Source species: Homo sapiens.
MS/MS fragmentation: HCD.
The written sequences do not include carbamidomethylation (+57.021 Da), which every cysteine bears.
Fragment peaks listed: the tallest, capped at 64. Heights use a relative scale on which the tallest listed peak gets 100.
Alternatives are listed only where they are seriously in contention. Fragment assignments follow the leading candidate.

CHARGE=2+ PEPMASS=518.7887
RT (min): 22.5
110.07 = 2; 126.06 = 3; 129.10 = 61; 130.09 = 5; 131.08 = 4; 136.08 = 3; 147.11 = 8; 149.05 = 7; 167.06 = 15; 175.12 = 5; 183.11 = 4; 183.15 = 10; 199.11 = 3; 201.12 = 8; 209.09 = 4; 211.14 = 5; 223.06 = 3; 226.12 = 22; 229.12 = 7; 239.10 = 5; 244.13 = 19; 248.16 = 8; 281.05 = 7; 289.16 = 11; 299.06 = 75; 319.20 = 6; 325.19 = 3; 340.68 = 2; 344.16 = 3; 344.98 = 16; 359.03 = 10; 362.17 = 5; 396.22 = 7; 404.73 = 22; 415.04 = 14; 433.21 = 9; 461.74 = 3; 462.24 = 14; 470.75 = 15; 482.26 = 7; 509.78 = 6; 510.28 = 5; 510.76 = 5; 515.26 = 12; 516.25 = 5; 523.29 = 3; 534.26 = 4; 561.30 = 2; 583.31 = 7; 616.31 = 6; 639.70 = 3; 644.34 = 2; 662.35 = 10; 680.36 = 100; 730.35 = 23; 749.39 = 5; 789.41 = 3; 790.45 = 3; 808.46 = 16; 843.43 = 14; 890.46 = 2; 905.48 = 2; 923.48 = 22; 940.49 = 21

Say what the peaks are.
y1 +K 147.11
y2 +T 248.16
y3 +A 319.20
y4 +Y 482.26
y5 +T 583.31
y6 +P 680.36
y6++ 340.68
y7 +K 808.46
y7++ 404.73
y8 +D 923.48
y8++ 462.24
b2 +ID 229.12
b7 789.41
b8 +T 890.46
y1-H2O 129.10
y1-NH3 130.09
y6-H2O 662.35
y7-H2O 790.45
y7-NH3++ 396.22
y8-H2O 905.48
a2 201.12
parent-H2O++ 509.78
parent-NH3++ 510.28
int(PTY-H2O) 344.16
int(PTY) 362.17
int(PTYA) 433.21
int(PTYAT) 534.26
immonium Y 136.08

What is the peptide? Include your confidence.
IDKPTYATK
Match probability: 0.99

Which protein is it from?
Actin-related protein 3B (ACTR3B, Q9P1U1), residues 67 to 75.

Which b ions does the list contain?
b2, b7 and b8.

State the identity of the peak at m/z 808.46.
The peak at m/z 808.46 comes from y7, that is, the last 7 residues (KPTYATK), charge 1+.